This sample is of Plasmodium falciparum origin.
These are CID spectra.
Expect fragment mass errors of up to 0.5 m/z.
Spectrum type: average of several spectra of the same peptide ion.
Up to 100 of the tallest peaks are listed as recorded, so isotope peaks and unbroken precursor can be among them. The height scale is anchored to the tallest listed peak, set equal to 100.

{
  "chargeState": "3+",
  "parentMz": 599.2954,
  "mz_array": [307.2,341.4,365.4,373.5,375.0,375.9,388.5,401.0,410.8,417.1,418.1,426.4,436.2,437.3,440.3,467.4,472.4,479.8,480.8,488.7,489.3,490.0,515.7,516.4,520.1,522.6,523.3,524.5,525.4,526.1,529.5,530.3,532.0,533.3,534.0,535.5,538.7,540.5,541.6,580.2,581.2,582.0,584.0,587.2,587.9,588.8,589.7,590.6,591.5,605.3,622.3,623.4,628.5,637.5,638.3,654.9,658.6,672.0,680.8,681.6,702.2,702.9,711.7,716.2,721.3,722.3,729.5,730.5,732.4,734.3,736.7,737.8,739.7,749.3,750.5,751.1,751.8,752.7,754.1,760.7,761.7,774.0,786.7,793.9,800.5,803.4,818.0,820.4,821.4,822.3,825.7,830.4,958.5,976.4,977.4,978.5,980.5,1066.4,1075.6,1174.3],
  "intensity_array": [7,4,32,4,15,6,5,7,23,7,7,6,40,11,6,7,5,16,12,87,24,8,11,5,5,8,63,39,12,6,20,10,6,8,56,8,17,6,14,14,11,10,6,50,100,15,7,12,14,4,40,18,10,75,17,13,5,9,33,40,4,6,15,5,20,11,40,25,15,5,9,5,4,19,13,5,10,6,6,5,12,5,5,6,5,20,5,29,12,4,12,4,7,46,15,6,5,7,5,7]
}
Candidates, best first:
#1 AGM(+15.99)VLNFAPSAVVSEC(+57.02)K (very high, 99%)
Modified residues: oxidation on M3 and carbamidomethylation on C16
Formula: C77H126N20O25S2
Monoisotopic mass: 1794.8644 Da
Marked peaks: y2+ (307.2), b8++ (410.8), y3+ (436.2), y3+ isotope (437.3), y8++ (440.3), y9-H2O++ (479.8), y9++ (488.7), y4+ (523.3), b11++ (538.7), b12++ (587.9), y5+ (622.3), y5+ isotope (623.4), b13-H2O++ (628.5), b13++ (637.5), y12++ (654.9), b14-H2O++ (672.0), b14++ (680.8), y13++ (711.7), y6+ (721.3), y6+ isotope (722.3), b7-NH3+ (732.4), b7+ (749.3), y14-H2O++ (751.8), b8+ (820.4), b8+ isotope (821.4), y9-H2O+ (958.5), y9+ (976.4), y9+ isotope (977.4), b11+ (1075.6)